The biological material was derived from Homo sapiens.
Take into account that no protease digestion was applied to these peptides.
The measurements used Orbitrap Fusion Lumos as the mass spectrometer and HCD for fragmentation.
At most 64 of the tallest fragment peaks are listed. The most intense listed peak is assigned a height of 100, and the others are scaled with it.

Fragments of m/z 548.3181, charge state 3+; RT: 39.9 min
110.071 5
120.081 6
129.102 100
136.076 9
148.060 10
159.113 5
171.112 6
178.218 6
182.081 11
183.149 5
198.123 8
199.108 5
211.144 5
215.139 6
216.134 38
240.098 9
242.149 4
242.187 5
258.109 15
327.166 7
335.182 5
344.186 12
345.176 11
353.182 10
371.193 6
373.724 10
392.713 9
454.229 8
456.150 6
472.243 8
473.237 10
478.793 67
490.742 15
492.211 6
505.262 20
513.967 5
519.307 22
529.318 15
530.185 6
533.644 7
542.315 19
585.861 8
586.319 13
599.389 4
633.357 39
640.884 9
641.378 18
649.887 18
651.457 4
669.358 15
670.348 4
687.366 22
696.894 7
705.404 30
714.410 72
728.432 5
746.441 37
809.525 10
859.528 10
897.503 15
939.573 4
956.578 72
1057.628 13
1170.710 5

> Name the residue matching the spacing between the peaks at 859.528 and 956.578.
Observed 97.050, residue mass 97.053, matched to proline (P).

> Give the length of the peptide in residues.
15 residues.

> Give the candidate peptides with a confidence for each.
{"SKEQLTPLIKKAGTE": "near certain, 99%"}

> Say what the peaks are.
148.060: y1, 505.262: y5, 633.357: y6, 746.441: y7, 373.724: y7++, 859.528: y8, 956.578: y9, 478.793: y9++, 1057.628: y10, 529.318: y10++, 1170.710: y11, 585.861: y11++, 649.887: y12++, 714.410: y13++, 519.307: y14+++, 216.134: b2, 345.176: b3, 473.237: b4, 586.319: b5, 687.366: b6, 344.186: b6++, 392.713: b7++, 897.503: b8, 728.432: y7-H2O, 640.884: y12-H2O++, 641.378: y12-NH3++, 705.404: y13-H2O++, 198.123: b2-H2O, 199.108: b2-NH3, 327.166: b3-H2O, 669.358: b6-H2O, 670.348: b6-NH3, 335.182: b6-H2O++, 542.315: p-H2O+++, 183.149: internal PL-CO, 211.144: internal PL, 215.139: internal LT, 240.098: internal EQ-H2O, 242.149: internal QL, 242.187: internal IK, 258.109: internal EQ, 353.182: internal EQL-H2O, 371.193: internal EQL, 472.243: internal EQLT, 651.457: internal PLIKKA